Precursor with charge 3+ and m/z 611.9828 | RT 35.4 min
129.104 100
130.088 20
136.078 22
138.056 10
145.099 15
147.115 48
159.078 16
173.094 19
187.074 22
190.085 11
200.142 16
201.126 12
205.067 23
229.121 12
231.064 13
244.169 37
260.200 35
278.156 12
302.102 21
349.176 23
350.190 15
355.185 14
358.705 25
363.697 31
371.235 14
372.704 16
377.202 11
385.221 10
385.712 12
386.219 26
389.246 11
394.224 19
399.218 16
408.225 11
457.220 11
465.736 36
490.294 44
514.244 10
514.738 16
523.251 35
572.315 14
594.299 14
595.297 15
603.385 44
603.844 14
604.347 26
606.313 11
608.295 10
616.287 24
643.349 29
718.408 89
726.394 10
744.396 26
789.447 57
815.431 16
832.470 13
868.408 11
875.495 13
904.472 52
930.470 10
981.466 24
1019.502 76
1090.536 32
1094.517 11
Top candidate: KAKEDATADDADLTELK
Certainty: high, 99%
Mods: none
Molecular formula: C76H128N20O32
Precursor mass error: +14.3 ppm
Intensity explained: 74%
Cleavages seen: 13 of 16
Source protein: Chaperone protein DnaK (dnaK, A0AB35FWL2)
Protein positions: 545-561
Measured neutral mass: 1832.927 Da
Order taken from the database: K1-A2, K3-D5
Peak identities: 147.115 y1 | 260.200 y2 | 389.246 y3 | 490.294 y4 | 603.385 y5 | 718.408 y6 | 789.447 y7 | 904.472 y8 | 1019.502 y9 | 1090.536 y10 | 200.142 b2 | 572.315 b5 | 643.349 b6 | 744.396 b7 | 372.704 b7(2+) | 815.431 b8 | 408.225 b8(2+) | 930.470 b9 | 465.736 b9(2+) | 523.251 b10(2+) | 616.287 b12(2+) | 129.104 y1-18 | 130.088 y1-17 | 371.235 y3-18 | 386.219 y7-18(2+) | 726.394 b7-18 | 363.697 b7-18(2+) | 399.218 b8-18(2+) | 457.220 b9-17(2+) | 514.244 b10-18(2+) | 514.738 b10-17(2+) | 606.313 prec-17(3+) | 145.099 int AT-28 | 159.078 int DA-28 | 173.094 int AT | 187.074 int DA | 201.126 int DL-28 | 229.121 int DL | 231.064 int DD | 302.102 int ADD

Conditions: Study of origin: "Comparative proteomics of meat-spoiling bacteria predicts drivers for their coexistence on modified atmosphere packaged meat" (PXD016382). Experimental condition: material: bacterial cells; medium: meat simulation medium; time: exponential growth phase. Proteolysis was carried out with trypsin. Instrument = Q Exactive HF-X; fragmentation = HCD.